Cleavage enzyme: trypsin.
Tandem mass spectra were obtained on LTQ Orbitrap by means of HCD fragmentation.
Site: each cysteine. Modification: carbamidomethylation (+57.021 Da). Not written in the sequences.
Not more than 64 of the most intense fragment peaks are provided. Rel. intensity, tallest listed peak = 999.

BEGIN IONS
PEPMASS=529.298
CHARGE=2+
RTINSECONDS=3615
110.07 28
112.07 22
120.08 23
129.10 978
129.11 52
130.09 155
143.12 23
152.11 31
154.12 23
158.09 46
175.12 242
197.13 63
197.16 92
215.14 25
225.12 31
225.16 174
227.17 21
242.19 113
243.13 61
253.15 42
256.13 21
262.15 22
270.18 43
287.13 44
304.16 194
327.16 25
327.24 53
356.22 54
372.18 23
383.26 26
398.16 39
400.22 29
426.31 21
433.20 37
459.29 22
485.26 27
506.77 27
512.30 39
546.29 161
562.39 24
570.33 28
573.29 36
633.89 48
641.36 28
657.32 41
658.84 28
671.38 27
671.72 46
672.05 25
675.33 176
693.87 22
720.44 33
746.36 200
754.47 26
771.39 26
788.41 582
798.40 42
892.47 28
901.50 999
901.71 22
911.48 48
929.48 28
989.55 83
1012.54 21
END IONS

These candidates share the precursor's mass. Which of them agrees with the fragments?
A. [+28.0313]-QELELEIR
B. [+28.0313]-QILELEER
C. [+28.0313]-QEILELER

[+28.0313]-QILELEER (B). Matching b and y ions: 3 for A, 10 for B and 6 for C.

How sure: very likely, 90%
Interpreted peaks:
901.50	y7
129.10	a1
788.41	y6
175.12	y1
304.16	y2
675.33	y5
546.29	y4
242.19	a2
243.13	internal-LE
356.22	internal-ILE
129.11	imm. R
158.09	y1-NH3
287.13	y2-NH3
270.18	b2
253.15	b2-NH3
657.32	y5-H2O
512.30	b4
433.20	y3
225.12	internal-LE-H2O
485.26	internal-LELE
383.26	b3
771.39	y6-NH3
215.14	internal-LE-CO
372.18	internal-ELE
227.17	internal-IL